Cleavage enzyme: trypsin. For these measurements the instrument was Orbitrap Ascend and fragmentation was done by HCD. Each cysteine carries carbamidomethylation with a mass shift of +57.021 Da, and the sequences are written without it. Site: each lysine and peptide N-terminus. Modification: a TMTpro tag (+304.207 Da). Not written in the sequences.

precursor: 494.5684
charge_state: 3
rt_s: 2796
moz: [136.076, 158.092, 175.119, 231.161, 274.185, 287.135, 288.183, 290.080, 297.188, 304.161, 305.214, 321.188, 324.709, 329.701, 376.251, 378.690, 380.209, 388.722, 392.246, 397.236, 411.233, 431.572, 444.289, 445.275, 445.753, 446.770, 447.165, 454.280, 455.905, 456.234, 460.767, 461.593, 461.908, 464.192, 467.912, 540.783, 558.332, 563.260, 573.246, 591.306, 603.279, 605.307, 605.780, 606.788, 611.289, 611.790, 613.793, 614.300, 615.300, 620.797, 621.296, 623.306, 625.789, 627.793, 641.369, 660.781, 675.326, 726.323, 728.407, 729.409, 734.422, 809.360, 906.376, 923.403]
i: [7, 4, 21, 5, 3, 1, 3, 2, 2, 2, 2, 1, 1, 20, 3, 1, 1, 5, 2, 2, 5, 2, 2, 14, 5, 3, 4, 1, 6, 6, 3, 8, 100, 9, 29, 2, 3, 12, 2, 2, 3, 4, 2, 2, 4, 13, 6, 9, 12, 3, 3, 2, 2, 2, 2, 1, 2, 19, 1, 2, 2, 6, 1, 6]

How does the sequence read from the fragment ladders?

Precursor m/z 494.5684, charge 3+, neutral mass 1480.683 Da.

The y ions, taken from the C-terminus, build up from water plus a proton (19.018):
y1 175.119: +156.101 = R
y2 304.161: +129.042 = E
y3 464.192: +160.031 = C(+57.02)
y4 563.260: +99.068 = V
y5 726.323: +163.063 = Y
Intact peptide (MH+) less the final y ion: 755.37 = a gap (residues unknown)

So far the sequence reads <755.37>YVCER, with masses in place of the unread parts.

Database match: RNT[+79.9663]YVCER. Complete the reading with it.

755.37 = [+304.2071]-RNT[+79.9663] (calculated 755.365)
Total: 1480.682 Da calculated, 1480.683 Da from the precursor.

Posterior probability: 0.99
Peaks accounted for: 136.08 [Imm-Y]; 158.09 [y1-NH3]; 175.12 [y1]; 231.16 [b1 2+]; 287.14 [y2-NH3]; 288.18 [b2 2+]; 290.08 [int(CE)]; 304.16 [y2]; 305.21 [intact tag]; 329.70 [b3-H3PO4 2+]; 378.69 [b3 2+]; 411.23 [b4-H3PO4 2+]; 447.17 [y3-NH3]; 460.77 [b5-H3PO4 2+]; 461.91 [precursor-H3PO4 3+]; 464.19 [y3]; 540.78 [b6-H3PO4 2+]; 558.33 [b2-NH3]; 563.26 [y4]; 605.31 [b7-H3PO4 2+]; 726.32 [y5]; 809.36 [y6-H3PO4]; 923.40 [y7-H3PO4]